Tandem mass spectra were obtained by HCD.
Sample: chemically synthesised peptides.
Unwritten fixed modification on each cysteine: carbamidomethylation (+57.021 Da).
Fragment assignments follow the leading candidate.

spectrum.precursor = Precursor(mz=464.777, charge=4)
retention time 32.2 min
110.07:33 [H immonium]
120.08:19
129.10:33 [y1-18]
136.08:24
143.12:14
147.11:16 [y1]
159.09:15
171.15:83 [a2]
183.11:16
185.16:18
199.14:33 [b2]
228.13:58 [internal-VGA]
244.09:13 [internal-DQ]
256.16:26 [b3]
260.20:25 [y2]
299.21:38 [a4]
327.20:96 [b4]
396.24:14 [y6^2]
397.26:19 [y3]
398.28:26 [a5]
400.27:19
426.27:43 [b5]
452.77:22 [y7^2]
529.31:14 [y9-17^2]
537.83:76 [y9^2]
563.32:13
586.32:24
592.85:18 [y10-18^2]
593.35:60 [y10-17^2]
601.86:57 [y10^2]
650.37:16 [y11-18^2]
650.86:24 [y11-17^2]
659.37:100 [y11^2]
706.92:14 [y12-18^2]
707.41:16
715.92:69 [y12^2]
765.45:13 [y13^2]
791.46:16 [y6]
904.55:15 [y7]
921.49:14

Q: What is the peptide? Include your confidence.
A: VVGAVIDQGLITRHHLK (confident, 99%)